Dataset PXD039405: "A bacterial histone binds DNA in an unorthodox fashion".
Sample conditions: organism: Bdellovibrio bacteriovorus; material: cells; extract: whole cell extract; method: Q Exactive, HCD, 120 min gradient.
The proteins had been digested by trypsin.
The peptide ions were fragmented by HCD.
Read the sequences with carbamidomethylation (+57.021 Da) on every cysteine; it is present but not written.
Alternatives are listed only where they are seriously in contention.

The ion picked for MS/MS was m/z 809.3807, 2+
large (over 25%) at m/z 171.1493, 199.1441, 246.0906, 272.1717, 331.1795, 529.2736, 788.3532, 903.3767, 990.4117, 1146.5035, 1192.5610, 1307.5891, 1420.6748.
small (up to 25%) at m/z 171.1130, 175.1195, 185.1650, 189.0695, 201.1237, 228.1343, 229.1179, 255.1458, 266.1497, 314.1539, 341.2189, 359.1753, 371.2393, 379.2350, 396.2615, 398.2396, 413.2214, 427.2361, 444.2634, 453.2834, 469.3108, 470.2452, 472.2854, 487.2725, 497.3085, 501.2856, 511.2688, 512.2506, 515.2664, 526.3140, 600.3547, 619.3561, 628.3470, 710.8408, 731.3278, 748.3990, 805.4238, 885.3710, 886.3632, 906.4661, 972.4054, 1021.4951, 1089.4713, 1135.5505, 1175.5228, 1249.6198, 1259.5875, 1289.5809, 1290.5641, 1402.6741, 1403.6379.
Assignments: {"y9+": 990.4117, "y11+": 1146.5035, "y7+": 788.3532, "b3+": 246.0906, "y8+": 903.3767, "b6+": 529.2736, "y2+": 272.1717, "a4+": 331.1795, "y12+": 1259.5875, "b4+": 359.1753, "internal GGL": 228.1343, "internal GGLL": 341.2189, "y1+": 175.1195, "b2+": 189.0695, "a7+": 600.3547, "b6-H2O+": 511.2688, "a6+": 501.2856, "y9-H2O+": 972.4054, "y2-NH3+": 255.1458, "b7+": 628.3470, "y8-H2O+": 885.3710, "y8-NH3+": 886.3632, "internal GL": 171.1130, "y6+": 731.3278, "y4-NH3+": 512.2506}
Top hit: MGGLLGVSN(deam)GSDQEPR
Confidence in the match: secure, 99%
Mods: deamidation on N9; Theoretical neutral mass: 1616.7464 Da; Matched intensity: 57%; Cleavages seen: 11 of 15; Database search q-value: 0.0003; From protein: Probable cytosol aminopeptidase (pepA, Q6MH10); Residues: 229-244; Observed mass: 1616.747 Da